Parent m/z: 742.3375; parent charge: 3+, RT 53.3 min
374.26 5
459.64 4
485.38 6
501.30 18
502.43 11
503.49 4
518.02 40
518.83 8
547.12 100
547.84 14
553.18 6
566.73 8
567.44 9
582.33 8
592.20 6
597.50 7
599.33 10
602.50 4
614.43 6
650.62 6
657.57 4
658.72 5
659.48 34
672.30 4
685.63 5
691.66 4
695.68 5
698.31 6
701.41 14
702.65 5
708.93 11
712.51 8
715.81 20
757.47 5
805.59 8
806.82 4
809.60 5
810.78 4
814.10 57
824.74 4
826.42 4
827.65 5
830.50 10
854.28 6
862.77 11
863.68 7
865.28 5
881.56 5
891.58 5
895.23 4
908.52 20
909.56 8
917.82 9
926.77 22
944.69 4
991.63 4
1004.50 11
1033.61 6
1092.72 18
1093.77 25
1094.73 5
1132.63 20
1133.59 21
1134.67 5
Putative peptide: DSGNPQPLVNAQC[Propionamide]TDEFYR, 90%
PTMs: propionamide on C13; Formula: C94H141N27O34S; Calculated monoisotopic mass: 2223.9855 Da; Error: +2.3 ppm; Intensity explained: 50%; Cleavages seen: 9 of 18; Species: Mus musculus; Measured neutral mass: 2223.991 Da; Order not fixed by the main ion series: D1-N4, P5-Q6, P7-L8, N10-A11, T14-D15, F17-R19
Peak identities: 374.26 -> b4 | 485.38 -> y3 | 547.12 -> b11^2+ | 582.33 -> b6-NH3 | 599.33 -> b6 | 614.43 -> y4 | 659.48 -> y10^2+ | 708.93 -> y11^2+ | 809.60 -> b8 | 814.10 -> y13^2+ | 830.50 -> y6 | 908.52 -> b9 | 909.56 -> b9 isotope | 926.77 -> y15^2+ | 1004.50 -> y7 | 1093.77 -> b11 | 1094.73 -> b11 isotope | 1132.63 -> y8

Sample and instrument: Species in the dataset: Mus musculus and Rattus norvegicus. Digested with trypsin. Expect fragment mass errors of up to 0.5 m/z.